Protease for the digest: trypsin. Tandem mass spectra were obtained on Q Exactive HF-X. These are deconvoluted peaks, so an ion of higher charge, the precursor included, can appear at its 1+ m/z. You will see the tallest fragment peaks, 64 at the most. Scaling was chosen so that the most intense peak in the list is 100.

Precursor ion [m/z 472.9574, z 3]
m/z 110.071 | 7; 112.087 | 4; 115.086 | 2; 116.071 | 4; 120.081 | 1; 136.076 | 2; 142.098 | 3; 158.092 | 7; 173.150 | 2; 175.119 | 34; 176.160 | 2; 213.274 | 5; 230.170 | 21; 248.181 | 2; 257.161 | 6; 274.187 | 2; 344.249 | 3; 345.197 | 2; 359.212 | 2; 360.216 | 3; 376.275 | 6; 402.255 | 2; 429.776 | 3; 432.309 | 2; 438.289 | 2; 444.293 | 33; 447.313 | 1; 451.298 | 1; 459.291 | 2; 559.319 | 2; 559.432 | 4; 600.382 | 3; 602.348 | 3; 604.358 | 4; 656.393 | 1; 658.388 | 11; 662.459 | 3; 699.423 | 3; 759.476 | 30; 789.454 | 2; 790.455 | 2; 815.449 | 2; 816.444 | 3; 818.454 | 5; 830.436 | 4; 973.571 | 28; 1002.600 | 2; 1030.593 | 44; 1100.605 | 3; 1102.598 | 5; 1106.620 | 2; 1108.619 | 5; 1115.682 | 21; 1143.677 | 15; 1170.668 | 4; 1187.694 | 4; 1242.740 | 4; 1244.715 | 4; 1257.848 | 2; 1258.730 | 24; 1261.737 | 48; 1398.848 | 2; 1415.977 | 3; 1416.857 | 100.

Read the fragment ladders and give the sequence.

Precursor m/z 472.9574 at 3+ works out to 1415.850 Da neutral mass.

The y-ion series, read from the C-terminus, with a start of 19.018 (water plus a proton):
y1 175.119: +156.101 = R
y2 274.187: +99.068 = V
y4 444.293: +170.106 = a gap that may be A + V, or G + L/I (this step gives no order)
y5 559.319: +115.026 = D
y6 658.388: +99.069 = V
y8 830.436: +172.048 = a gap that may be D + G (this step gives no order)
The whole peptide (MH+) lies 586.42 above the last y ion, matching K(+229.16) with the terminal +229.16

b series, read from the N-terminus, starting from a proton (1.007):
b(n) 759.476: +758.469 = an unread stretch
b(n) 973.571: +214.095 = a gap that may be D + V (this step gives no order)
b(n) 1030.593: +57.022 = G
b(n) 1143.677: +113.084 = L/I
b(n) 1242.740: +99.063 = V
Between the last b ion and the whole peptide (MH+ - H2O): 156.11 = R

These singly charged ions give only part of the sequence: (+229.16)-K(+229.16)[172.048 Da]VDGLVR. Each L may be isoleucine.

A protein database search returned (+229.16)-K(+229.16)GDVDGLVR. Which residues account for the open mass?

172.048 Da is GD, whose residues add up to 172.048.
Whole peptide: calculated 1415.850 Da, measured 1415.850.

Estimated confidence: 0.99
Matched peaks: [(112.087, "R-NH3 immonium"), (158.092, "y1-NH3"), (175.119, "y1"), (230.170, "cleaved tag"), (257.161, "y2-NH3"), (274.187, "y2"), (429.776, "b4++"), (444.293, "y4"), (559.319, "y5"), (559.432, "a1"), (658.388, "y6"), (759.476, "b3"), (830.436, "y8"), (973.571, "b5"), (1002.600, "a6"), (1030.593, "b6"), (1115.682, "a7"), (1143.677, "b7"), (1242.740, "b8"), (1416.857, "precursor")]